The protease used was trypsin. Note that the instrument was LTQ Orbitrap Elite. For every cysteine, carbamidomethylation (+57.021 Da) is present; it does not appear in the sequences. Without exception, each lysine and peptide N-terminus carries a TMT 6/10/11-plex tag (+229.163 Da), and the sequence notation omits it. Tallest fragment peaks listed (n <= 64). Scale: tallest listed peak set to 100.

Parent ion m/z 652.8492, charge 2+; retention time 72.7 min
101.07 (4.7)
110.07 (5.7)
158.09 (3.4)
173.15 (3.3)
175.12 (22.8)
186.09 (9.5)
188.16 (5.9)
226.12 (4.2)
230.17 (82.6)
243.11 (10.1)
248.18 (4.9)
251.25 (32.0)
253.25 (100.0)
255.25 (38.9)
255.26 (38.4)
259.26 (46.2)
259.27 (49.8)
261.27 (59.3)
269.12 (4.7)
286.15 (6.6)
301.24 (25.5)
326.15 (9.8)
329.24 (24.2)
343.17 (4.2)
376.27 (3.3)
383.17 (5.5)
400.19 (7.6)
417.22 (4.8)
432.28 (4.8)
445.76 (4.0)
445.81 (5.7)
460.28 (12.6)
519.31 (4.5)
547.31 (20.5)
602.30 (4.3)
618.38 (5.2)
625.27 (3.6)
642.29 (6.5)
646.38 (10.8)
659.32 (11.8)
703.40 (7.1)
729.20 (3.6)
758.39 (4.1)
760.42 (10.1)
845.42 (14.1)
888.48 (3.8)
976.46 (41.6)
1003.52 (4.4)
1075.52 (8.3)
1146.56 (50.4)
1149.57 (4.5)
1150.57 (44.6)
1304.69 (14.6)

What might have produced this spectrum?
VMSVGGQGGQR (very strong)

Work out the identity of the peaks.
101.07 is imm(Q); 158.09 is y1-NH3; 175.12 is y1; 230.17 is intact tag; 243.11 is internal GGQ; 286.15 is y2-NH3; 301.24 is a1; 329.24 is b1; 343.17 is y3-NH3; 400.19 is y4-NH3; 417.22 is y4; 432.28 is a2; 460.28 is b2; 519.31 is a3; 547.31 is b3; 602.30 is y6; 618.38 is a4; 642.29 is y7-NH3; 646.38 is b4; 659.32 is y7; 703.40 is b5; 758.39 is y8; 760.42 is b6; 845.42 is y9; 888.48 is b7; 976.46 is y10; 1304.69 is precursor

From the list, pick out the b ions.
b1, b2, b3, b4, b5, b6 and b7.

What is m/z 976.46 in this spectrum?
Peak at m/z 976.46, assigned y10: the last 10 residues (MSVGGQGGQR), charge 1+.

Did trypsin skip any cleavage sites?
It has none.

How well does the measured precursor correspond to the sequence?
The calculated m/z is 652.8508, so the error is -2.4 ppm.